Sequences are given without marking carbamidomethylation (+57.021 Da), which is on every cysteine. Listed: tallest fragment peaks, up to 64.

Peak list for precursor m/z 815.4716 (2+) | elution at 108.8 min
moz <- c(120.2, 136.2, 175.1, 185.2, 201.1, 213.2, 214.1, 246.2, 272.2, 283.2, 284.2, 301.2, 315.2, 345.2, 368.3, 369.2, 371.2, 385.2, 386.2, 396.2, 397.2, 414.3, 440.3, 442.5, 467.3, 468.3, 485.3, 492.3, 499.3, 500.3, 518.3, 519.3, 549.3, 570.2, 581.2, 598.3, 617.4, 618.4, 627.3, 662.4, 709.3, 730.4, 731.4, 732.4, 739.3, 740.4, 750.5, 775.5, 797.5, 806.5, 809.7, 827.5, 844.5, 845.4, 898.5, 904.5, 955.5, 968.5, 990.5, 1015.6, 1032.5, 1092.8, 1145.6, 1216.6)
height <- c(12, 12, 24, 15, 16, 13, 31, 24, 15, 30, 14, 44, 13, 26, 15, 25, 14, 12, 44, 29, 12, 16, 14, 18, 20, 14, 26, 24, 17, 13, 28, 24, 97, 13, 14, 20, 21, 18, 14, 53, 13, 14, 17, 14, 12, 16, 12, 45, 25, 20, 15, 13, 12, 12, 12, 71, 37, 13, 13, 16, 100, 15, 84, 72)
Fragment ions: [(175.1, "y1 +R"), (246.2, "y2 +A"), (345.2, "y3 +V"), (492.3, "y4 +F"), (549.3, "y5 +G"), (662.4, "y6 +L"), (775.5, "y7 +L"), (904.5, "y8 +E"), (1032.5, "y9 +Q"), (1145.6, "y10 +L"), (1216.6, "y11 +A"), (214.1, "b2 +VN"), (301.2, "b3 +S"), (414.3, "b4 +L"), (485.3, "b5 +A"), (598.3, "b6 +L"), (968.5, "b9 +QEL"), (1015.6, "y9-17"), (283.2, "b3-18"), (396.2, "b4-18"), (467.3, "b5-18"), (581.2, "b6-17"), (386.2, "a4"), (709.3, "b7-17 or y13^2"), (806.5, "prec-18^2")]
Suggested sequence: VNSLALQELLGFVAR - almost certain, 99%
Formula: C74H124N20O21 | Calculated monoisotopic mass: 1628.9250 Da | Precursor mass error: +2.2 ppm | Bonds covered: 13 of 14 | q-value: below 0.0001 | Observed mass: 1628.929 Da | Order taken from the database: V1-N2

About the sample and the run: Taxonomy: Salmonella phage SPN3US. Sample details: material: cells; medium: M9CA medium with glucose. Cleavage enzyme: trypsin. Recorded on Orbitrap Fusion Lumos. Fragment m/z values are accurate only to about 0.5.